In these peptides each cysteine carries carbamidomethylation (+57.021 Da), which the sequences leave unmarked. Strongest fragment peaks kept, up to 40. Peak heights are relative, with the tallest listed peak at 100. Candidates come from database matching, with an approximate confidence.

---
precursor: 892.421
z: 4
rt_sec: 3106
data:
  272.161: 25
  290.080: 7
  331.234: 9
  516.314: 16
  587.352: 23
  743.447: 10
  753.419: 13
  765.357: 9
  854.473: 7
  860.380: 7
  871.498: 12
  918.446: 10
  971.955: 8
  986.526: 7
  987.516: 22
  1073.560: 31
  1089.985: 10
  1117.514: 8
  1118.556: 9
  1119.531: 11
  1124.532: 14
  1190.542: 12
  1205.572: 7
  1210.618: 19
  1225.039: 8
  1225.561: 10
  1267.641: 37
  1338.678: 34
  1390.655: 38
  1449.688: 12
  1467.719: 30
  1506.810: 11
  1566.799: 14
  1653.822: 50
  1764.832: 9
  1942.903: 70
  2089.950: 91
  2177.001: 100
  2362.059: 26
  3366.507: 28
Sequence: SIAM(+15.99)KPITEMSNASFCESVEAGHSDQGVAGQIAK [very likely, 95%]
Calculated mass: 3565.6487 Da
Source protein: 3'(2'),5'-bisphosphate nucleotidase (SMACR_00652, A0A8S8ZY43)
Residues: 297-330
Organism: Sordaria macrospora
Fragment annotation: 331.234 [y3]; 516.314 [y5]; 587.352 [y6]; 743.447 [y8]; 871.498 [y9]; 986.526 [y10]; 1073.560 [y11]; 1210.618 [y12]; 1267.641 [y13]; 1338.678 [y14]; 1467.719 [y15]; 1566.799 [y16]; 1653.822 [y17]; 1942.903 [y19]; 971.955 [y19++]; 2089.950 [y20]; 2177.001 [y21]; 1124.532 [y22++]; 2362.059 [y23]; 1225.039 [y24++]; 3366.507 [y32]; 272.161 [b3]; 987.516 [b9]; 1118.556 [b10]; 1205.572 [b11]; 1390.655 [b13]; 854.473 [y9-NH3]; 1449.688 [y15-H2O]; 1764.832 [y18-H2O]; 290.080 [int(CE)]

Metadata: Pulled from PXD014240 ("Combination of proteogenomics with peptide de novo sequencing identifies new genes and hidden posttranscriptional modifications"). In terms of species, the sample is from Sordaria macrospora. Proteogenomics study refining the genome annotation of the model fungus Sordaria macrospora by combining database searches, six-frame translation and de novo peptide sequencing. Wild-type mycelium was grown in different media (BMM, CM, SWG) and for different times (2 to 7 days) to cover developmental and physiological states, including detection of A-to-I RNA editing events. Experimental condition: strain: R19027 (wild type); genotype: wild type; genome: PRJNA391581; material: mycelium; time: 7 days; medium: BMM liquid medium; method: trypsin digestion, pH 8. Digested with trypsin.